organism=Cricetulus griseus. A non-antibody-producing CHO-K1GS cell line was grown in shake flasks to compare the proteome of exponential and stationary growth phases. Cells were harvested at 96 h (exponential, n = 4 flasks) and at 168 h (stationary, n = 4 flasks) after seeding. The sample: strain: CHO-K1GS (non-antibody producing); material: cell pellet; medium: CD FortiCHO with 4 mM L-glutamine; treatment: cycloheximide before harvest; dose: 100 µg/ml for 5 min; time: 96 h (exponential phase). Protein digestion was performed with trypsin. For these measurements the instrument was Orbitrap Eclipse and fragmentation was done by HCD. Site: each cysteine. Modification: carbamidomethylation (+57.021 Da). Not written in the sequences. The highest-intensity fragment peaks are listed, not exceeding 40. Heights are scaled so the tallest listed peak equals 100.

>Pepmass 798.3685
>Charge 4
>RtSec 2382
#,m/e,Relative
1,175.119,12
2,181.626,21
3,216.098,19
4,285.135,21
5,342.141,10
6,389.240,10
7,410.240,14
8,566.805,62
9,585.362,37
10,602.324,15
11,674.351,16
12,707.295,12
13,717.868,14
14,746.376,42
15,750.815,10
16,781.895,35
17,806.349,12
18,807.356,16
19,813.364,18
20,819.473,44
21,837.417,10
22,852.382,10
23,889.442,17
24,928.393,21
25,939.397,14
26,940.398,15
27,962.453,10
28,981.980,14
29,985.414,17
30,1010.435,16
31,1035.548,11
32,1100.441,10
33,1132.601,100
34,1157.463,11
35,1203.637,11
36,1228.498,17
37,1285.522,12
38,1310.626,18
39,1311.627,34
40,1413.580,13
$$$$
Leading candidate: GSGFGHNGVDGN(+0.98)GAGQSQAGSGSAPSEPHPVLEK 98%
Modifications: deamidation on N12; Error: +3.2 ppm; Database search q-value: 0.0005; Precursor neutral mass: 3189.445 Da; Order not shown by the fragments: G1-V9, G22-S23, S26-E27, P28-H29, P30-V31, L32-K34
Peak labels: 389.240 -> y3; 585.362 -> y5; 819.473 -> y7; 410.240 -> y7^2; 1035.548 -> y9; 1132.601 -> y10; 566.805 -> y10^2; 1203.637 -> y11; 602.324 -> y11^2; 674.351 -> y13^2; 717.868 -> y14^2; 746.376 -> y15^2; 781.895 -> y16^2; 889.442 -> y18^2; 981.980 -> y20^2; 813.364 -> b9; 928.393 -> b10; 985.414 -> b11; 1100.441 -> b12; 1157.463 -> b13; 1228.498 -> b14; 1285.522 -> b15; 1413.580 -> b16; 707.295 -> b16^2; 750.815 -> b17^2; 837.417 -> y17-NH3^2; 216.098 -> internal QS